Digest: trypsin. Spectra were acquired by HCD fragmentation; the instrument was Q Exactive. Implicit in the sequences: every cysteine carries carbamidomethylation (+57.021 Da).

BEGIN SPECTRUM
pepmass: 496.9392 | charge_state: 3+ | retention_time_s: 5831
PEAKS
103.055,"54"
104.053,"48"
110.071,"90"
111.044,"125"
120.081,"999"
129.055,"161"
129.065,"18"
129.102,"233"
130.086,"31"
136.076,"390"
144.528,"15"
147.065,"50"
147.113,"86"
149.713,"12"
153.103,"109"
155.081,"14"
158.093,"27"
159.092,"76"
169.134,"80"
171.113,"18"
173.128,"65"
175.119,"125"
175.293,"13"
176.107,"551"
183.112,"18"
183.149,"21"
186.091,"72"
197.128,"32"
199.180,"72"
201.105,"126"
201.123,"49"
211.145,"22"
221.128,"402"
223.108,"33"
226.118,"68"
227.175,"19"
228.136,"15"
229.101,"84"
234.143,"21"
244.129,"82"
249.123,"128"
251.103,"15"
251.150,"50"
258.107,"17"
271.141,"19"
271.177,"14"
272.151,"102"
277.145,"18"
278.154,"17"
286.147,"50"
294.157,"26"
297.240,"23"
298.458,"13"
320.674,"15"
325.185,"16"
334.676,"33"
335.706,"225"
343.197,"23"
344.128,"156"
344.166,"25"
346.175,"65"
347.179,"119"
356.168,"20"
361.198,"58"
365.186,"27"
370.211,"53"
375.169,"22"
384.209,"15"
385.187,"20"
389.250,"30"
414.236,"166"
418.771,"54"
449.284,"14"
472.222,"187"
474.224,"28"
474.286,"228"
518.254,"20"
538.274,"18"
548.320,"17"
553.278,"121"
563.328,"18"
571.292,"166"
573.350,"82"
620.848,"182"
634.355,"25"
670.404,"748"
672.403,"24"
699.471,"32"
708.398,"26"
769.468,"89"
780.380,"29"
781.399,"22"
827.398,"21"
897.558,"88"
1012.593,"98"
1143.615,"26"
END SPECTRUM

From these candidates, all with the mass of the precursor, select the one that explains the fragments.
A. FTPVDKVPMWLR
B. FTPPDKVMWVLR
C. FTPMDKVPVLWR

C fits best.

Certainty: 99%
Explained peaks: M immonium = 104.053, F immonium = 120.081, y1-NH3 = 158.093, W immonium = 159.092, VP-CO internal = 169.134, y1 = 175.119, VP internal = 197.128, PM-CO internal = 201.105, a2 = 221.128, PM internal = 229.101, DK internal = 244.129, b2 = 249.123, y5^2 = 335.706, DKV internal = 343.197, PMD internal = 344.128, b3 = 346.175, y2 = 361.198, MDK internal = 375.169, y10^3 = 414.236, y7^2 = 449.284, PMDK internal = 472.222, y3 = 474.286, PMDKV internal = 571.292, y4 = 573.350, y10^2 = 620.848, y5 = 670.404, y6 = 769.468, y7 = 897.558, y8 = 1012.593